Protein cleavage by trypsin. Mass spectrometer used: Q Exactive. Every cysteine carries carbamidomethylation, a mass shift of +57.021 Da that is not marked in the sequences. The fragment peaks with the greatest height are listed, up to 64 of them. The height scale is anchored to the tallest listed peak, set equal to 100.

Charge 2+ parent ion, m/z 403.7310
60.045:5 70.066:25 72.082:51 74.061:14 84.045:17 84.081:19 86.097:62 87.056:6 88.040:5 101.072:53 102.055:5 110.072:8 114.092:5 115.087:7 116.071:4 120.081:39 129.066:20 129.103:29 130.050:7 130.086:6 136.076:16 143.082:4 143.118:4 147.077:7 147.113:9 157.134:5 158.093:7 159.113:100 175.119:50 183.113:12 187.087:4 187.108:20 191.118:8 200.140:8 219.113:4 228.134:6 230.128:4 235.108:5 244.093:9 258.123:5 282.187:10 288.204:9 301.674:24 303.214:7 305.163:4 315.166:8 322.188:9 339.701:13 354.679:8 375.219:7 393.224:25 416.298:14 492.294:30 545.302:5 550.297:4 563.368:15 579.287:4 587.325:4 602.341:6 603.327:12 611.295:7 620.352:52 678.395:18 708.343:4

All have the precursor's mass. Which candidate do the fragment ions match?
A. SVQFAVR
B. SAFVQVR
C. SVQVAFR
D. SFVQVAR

Select C (SVQVAFR). Per candidate, the matched b and y ions number 5 for A, 1 for B, 7 for C and 2 for D.

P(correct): 98%
Fragment ions: y1 175.119 | y2 322.188 | y3 393.224 | y4 492.294 | y5 620.352 | b2 187.108 | b3 315.166 | y1-NH3 158.093 | y2-NH3 305.163 | y5-NH3 603.327 | a1 60.045 | a2 159.113 | internal AF-CO 191.118 | internal VQ-CO 200.140 | internal AF 219.113 | internal VQ 228.134 | Imm-V 72.082 | Imm-Q-NH3 84.045 | Imm-Q 101.072 | Imm-F 120.081